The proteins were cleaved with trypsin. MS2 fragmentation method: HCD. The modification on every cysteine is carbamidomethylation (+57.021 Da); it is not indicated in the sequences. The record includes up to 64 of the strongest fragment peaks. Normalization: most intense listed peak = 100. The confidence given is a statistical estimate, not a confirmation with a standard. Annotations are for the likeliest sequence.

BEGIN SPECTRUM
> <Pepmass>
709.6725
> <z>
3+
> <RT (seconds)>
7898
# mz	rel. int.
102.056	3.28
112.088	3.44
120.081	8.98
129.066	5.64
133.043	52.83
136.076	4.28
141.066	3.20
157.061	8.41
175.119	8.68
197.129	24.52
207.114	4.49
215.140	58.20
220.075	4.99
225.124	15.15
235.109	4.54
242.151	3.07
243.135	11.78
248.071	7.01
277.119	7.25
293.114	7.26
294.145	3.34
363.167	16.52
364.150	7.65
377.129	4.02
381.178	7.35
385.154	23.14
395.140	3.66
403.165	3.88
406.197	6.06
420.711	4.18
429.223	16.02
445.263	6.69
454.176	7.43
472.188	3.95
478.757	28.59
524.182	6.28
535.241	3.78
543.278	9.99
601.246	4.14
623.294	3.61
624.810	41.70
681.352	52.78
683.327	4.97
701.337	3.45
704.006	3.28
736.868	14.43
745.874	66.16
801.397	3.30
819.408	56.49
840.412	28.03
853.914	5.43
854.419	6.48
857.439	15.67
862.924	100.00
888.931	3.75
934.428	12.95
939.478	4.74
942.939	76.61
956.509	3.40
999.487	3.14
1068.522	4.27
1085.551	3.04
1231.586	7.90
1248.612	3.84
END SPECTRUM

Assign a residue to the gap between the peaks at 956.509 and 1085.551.
The difference is 129.042, which corresponds to glutamate (E), residue mass 129.043.

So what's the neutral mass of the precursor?
Using (m/z − 1.00728) × 3, the mass is 2125.996 Da.

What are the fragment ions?
y1 +R at 175.119, y3 +NR at 445.263, y6 +PWE at 857.439, y6^2 at 429.223, y7 +V at 956.509, y7^2 at 478.757, y8 +E at 1085.551, y8^2 at 543.278, y9 +Y at 1248.612, y9^2 at 624.810, y10^2 +I at 681.352, y11^2 +E at 745.874, y12^2 +F at 819.408, y13^2 +S at 862.924, y14^2 +C at 942.939, y15^2 +L at 999.487, b2 +Q[+0.9840]L at 243.135, b3 +C at 403.165, y6-17 at 840.412, y6-17^2 at 420.711, y7-17 at 939.478, y8-17 at 1068.522, y9-17 at 1231.586, y11-18^2 at 736.868, y13-18^2 at 853.914, y13-17^2 at 854.419, y14-17^2 at 934.428, b2-18 at 225.124, b3-18 at 385.154, b4-18 at 472.188, a1 at 102.056, a2 at 215.140, int. VP at 197.129, int. SF-28 at 207.114, int. CS-28 at 220.075, int. SF at 235.109, int. CS at 248.071, int. FE at 277.119, int. YE at 293.114, int. SFE at 364.150, int. CSF-18 at 377.129, int. CSF at 395.140, int. EIY at 406.197, int. CSFE at 524.182, int. EIYE at 535.241, int. PWENR at 683.327, imm(R-17) at 112.088, imm(F) at 120.081, imm(C(cam)) at 133.043, imm(Y) at 136.076

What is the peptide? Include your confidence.
Q[+0.9840]LCSFEIYEVPWENRR (prob. 99%)